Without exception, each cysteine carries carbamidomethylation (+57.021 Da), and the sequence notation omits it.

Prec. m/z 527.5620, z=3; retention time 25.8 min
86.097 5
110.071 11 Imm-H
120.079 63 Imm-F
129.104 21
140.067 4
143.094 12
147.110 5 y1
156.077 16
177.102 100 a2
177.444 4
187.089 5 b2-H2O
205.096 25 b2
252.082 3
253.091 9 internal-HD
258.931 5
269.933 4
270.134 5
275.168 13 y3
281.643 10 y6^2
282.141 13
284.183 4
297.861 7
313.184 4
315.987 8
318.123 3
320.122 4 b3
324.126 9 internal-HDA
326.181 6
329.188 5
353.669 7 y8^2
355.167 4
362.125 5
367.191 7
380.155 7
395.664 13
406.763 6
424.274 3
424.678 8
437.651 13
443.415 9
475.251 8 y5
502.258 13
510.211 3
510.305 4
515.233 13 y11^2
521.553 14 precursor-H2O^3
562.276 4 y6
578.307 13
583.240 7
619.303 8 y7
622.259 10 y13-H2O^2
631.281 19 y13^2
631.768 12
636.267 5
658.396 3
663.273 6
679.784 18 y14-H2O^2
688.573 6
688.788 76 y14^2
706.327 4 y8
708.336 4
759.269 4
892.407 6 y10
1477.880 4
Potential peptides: {"GFDTMHDASGSAEAGK": "99%"}
Chemical formula: C64H97N19O26S; Calculated monoisotopic mass: 1579.6573 Da; Precursor error: +4.4 ppm; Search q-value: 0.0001; Source protein: Sulfatase-like protein (aslA, I3R4Y0); Protein positions: 104-119; Observed mass: 1579.664 Da; Order taken from the database: G1-F2, T4-M5, D7-A8, A12-E13, A14-G15

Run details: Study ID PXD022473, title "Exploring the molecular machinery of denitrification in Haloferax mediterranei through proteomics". Biological source: Haloferax mediterranei ATCC 33500. Digestion: trypsin. Fragmentation type: CID.